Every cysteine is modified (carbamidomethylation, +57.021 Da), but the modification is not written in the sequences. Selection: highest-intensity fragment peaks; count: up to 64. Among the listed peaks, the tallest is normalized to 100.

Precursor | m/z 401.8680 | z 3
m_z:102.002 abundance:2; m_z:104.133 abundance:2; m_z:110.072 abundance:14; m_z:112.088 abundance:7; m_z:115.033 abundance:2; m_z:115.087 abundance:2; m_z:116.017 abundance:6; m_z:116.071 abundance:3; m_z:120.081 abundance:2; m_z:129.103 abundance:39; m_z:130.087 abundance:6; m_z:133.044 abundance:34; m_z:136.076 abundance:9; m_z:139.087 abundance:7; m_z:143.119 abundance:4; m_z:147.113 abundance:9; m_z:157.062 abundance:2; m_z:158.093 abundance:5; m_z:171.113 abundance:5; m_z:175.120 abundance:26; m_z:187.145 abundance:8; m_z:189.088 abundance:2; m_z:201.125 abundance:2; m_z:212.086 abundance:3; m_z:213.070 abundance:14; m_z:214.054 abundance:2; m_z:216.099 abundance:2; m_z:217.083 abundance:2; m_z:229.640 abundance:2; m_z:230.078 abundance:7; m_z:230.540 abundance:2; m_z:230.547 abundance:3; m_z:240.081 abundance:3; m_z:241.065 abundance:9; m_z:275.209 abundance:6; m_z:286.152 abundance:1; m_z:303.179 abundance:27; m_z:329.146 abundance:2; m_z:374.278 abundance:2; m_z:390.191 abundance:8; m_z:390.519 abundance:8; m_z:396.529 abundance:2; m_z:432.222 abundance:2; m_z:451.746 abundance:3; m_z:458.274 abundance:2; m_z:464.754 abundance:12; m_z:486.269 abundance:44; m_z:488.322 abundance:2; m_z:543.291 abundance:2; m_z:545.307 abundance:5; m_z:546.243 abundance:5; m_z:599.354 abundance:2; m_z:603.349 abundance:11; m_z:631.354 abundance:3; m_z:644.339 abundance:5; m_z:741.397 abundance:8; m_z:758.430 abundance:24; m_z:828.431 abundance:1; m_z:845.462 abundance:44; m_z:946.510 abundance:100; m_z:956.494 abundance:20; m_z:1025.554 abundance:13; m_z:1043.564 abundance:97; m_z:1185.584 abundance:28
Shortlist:
  CPTSGRLEQR	99%
Formula: C47H82N18O17S
Mass error: -0.4 ppm
Precursor neutral mass: 1202.582 Da
Annotation: imm R-NH3 112.088, a1 133.044, y1-NH3 158.093, y1 175.120, int. TS 189.088, b2-H2O 240.081, y2-NH3 286.152, y2 303.179, y3 432.222, y8-H2O++ 464.754, y4 545.307, y6-NH3 741.397, y6 758.430, y7-NH3 828.431, y7 845.462, y8 946.510, y9-H2O 1025.554, y9 1043.564

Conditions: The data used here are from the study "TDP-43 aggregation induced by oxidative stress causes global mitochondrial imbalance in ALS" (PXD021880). The sample is from Mus musculus. Proteolysis: trypsin. The spectra were recorded on Q Exactive HF. Fragment m/z values are singly charged equivalents where a charge could be assigned, and as recorded otherwise.